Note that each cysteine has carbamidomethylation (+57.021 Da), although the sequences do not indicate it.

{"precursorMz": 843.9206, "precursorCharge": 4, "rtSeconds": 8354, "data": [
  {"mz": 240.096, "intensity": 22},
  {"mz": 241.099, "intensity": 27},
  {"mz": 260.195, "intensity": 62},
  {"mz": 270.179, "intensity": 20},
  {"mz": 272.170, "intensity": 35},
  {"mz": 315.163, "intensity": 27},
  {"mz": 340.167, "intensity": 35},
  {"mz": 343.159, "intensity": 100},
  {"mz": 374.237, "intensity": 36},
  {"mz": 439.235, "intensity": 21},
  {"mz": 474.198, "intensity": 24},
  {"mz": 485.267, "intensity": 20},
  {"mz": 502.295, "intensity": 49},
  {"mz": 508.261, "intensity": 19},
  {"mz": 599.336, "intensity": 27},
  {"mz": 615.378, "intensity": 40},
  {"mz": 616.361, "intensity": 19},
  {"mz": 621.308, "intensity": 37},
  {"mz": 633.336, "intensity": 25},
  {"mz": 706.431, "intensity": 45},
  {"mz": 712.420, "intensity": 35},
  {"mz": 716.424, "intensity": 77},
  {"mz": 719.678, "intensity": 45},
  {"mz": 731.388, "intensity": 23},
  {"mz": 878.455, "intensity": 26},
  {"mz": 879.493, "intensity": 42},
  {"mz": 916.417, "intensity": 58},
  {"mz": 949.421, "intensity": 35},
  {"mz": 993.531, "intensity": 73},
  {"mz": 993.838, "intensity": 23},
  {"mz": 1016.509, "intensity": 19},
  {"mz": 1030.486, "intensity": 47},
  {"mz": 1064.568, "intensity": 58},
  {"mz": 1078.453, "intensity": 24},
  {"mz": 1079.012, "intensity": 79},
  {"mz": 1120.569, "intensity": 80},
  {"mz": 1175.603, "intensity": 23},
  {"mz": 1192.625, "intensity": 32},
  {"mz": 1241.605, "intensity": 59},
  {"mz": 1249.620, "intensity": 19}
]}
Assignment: LKDELISTTNTPPMYLQADPEHFDLQDLK
Confidence: 90%
Modifications: none
Elemental formula: C150H234N36O50S
Calculated mass: 3371.6595 Da
Precursor mass error: -1.8 ppm
Cleavages seen: 10 of 28
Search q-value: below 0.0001
From protein: N(6)-adenosine-methyltransferase non-catalytic subunit METTL14 (METTL14, A0A671X2D4)
Residues: 160-188
Protein's organism: Sparus aurata
Neutral mass: 3371.653 Da
Residues the ladder does not order: L1-L5, S7-T11, P13-D19, P20-E21, L25-D27, L28-K29
Fragment assignments:
m/z 260.195: y2
m/z 616.361: y5
m/z 731.388: y6
m/z 878.455: y7
m/z 508.261: y8²⁺
m/z 1241.605: y10
m/z 621.308: y10²⁺
m/z 1030.486: y17²⁺
m/z 1079.012: y18²⁺
m/z 719.678: y18³⁺
m/z 599.336: b5
m/z 712.420: b6
m/z 485.267: y4-H2O
Likely co-fragmented peptide: DNLMQQSFNMEQANYTIQNLK/3 at m/z 844.06, with b3 343.159, y3 374.237, b4 474.198, y4 502.295, y5 615.378, y6 716.424, y7 879.493, y8 993.531, y9 1064.568, b9 1078.453, y10 1192.625

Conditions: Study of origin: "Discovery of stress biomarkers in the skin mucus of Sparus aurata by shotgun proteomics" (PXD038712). The material is from Sparus aurata. Proteolysis was carried out with trypsin. Spectra were acquired on Q Exactive.